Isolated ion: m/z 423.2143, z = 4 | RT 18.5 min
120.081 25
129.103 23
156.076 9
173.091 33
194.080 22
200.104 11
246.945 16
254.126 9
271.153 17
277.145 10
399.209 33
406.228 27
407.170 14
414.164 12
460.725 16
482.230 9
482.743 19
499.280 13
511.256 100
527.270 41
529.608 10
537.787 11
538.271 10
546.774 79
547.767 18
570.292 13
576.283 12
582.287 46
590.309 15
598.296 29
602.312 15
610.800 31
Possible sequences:
#1 NRQAGAAGSRMNFRPG [0.99]
Calculated monoisotopic mass: 1688.8278 Da
Mass error: +0.2 ppm
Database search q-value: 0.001
Protein: Inter-alpha-trypsin inhibitor heavy chain H4 (ITIH4, Q14624)
Location: 648-663
Taxon: Homo sapiens
Order taken from the database: N1-R2, S9-M11, N12-R14, P15-G16
Identified fragments: 120.081 -> imm. F, 173.091 -> y2, 200.104 -> int(QA), 254.126 -> b2-NH3, 271.153 -> b2, 399.209 -> b3, 482.743 -> y8^2+, 511.256 -> y9^2+, 527.270 -> b5, 546.774 -> y10^2+, 582.287 -> y11^2+, 590.309 -> y5, 598.296 -> b6, 610.800 -> y12^2+

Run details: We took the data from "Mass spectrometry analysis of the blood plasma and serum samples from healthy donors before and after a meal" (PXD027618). The sample comes from Homo sapiens. Experimental condition: material: blood serum; clinical group: healthy; extract: endogenous peptides (below 10 kDa ultrafiltrate, C18 desalted). These peptides were analyzed without prior protease digestion. The data come from Q Exactive HF.